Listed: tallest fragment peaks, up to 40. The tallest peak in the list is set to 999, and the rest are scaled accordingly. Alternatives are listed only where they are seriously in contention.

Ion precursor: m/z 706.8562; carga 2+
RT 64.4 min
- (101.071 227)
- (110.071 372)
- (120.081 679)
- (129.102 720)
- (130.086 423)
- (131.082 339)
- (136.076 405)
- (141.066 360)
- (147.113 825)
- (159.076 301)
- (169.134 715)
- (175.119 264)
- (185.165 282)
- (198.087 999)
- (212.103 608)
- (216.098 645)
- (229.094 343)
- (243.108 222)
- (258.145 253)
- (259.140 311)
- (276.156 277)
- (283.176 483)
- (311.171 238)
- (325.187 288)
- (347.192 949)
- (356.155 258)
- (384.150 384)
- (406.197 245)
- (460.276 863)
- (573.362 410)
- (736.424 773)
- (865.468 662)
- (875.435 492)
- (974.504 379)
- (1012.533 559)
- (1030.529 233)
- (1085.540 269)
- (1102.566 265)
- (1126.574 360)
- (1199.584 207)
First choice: ASGANFEYIIAEK [very high]
Theoretical neutral mass: 1411.6983 Da
Error: -0.4 ppm
Bonds covered: 11 of 12
Measured neutral mass: 1411.698 Da
Cleavage: one end was not made by the enzyme
Residues whose order the peaks leave open: A1-S2
Fragment assignments:
120.081 → imm F
129.102 → y(1)-H2O
130.086 → y(1)-NH3
131.082 → a(2)
136.076 → imm Y
141.066 → b(2)-H2O
147.113 → y(1)
159.076 → b(2)
198.087 → b(3)-H2O
216.098 → b(3)
243.108 → int(GAN)
258.145 → y(2)-H2O
276.156 → y(2)
347.192 → y(3)
384.150 → b(5)-NH3
406.197 → int(EYI)
460.276 → y(4)
573.362 → y(5)
736.424 → y(6)
865.468 → y(7)
1012.533 → y(8)
1126.574 → y(9)

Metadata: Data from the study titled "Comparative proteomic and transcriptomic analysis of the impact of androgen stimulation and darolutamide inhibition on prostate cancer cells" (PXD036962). The sample analysed here came from Homo sapiens. Recorded for this sample: strain: VCaP; material: prostate cancer cell line. The proteins had been digested by trypsin. Spectra from Q Exactive Plus, fragmentation method HCD.